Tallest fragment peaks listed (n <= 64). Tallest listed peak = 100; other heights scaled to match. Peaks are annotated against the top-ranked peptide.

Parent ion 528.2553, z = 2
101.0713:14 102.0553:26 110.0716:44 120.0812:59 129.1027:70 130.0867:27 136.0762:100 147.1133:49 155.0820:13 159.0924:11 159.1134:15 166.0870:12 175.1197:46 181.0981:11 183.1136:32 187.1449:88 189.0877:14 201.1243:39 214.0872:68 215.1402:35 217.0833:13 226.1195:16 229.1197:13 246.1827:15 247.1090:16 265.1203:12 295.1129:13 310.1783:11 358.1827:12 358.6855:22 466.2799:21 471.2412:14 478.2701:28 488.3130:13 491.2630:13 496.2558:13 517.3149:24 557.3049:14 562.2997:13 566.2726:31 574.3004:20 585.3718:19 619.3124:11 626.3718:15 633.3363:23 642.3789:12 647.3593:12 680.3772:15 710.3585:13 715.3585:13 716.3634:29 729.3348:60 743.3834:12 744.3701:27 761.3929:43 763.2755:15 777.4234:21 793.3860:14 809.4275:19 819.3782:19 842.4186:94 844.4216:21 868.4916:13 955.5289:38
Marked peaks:
129.1027	y1-H2O
120.0812	imm(F)
147.1133	y1
761.3929	y7
130.0867	y1-NH3
744.3701	y7-NH3
633.3363	y6
101.0713	imm(Q)
496.2558	precursor-CH4SO++
491.2630	y4
295.1129	b2
562.2997	y5
743.3834	y7-H2O
159.0924	imm(W)
Leading candidate: FM[Oxidation]QAATGWK
Confidence: 0.99
Modified residues: oxidation on M2
Share of listed intensity explained: 23%
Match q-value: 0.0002
Organism: Zalophus californianus

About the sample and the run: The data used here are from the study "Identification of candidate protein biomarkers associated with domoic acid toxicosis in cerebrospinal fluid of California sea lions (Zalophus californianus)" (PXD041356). Sample organism: Zalophus californianus. Protein digestion was performed with trypsin. Analysis was carried out on Orbitrap Fusion Lumos.